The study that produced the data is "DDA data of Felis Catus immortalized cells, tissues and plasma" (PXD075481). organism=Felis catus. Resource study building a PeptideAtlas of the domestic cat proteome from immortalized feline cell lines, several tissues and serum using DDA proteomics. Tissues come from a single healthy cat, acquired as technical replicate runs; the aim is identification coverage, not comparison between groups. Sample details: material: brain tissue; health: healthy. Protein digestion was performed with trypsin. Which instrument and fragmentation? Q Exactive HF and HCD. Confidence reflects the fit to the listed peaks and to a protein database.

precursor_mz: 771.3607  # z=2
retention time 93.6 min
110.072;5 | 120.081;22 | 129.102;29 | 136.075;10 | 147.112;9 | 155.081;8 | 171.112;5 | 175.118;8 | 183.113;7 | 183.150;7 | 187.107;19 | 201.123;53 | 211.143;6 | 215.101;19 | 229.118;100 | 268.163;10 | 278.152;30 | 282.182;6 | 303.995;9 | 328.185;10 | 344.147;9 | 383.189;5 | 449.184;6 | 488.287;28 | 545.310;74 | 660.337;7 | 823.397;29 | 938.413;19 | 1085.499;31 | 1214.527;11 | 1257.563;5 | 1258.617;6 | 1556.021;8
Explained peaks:
immonium F	120.081
y1-H2O	129.102
immonium Y	136.075
y1	147.112
int(GP)	155.081
int(PL-CO)	183.150
int(DV-CO)	187.107
a2	201.123
int(PL)	211.143
int(DV)	215.101
b2	229.118
int(GPL)	268.163
y2	278.152
b3	328.185
int(DGPL)	383.189
y4	488.287
y5	545.310
y6	660.337
y7	823.397
y8	938.413
y9	1085.499
y10	1214.527
Top hit: IDVEFDYDGPLMK 99%
PTMs: none | Molecular formula: C70H104N14O23S | Calculated monoisotopic mass: 1540.7119 Da | Precursor mass error: -3.3 ppm | Intensity explained: 88% | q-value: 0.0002 | Species: Felis catus | Order not shown by the fragments: I1-D2, P10-L11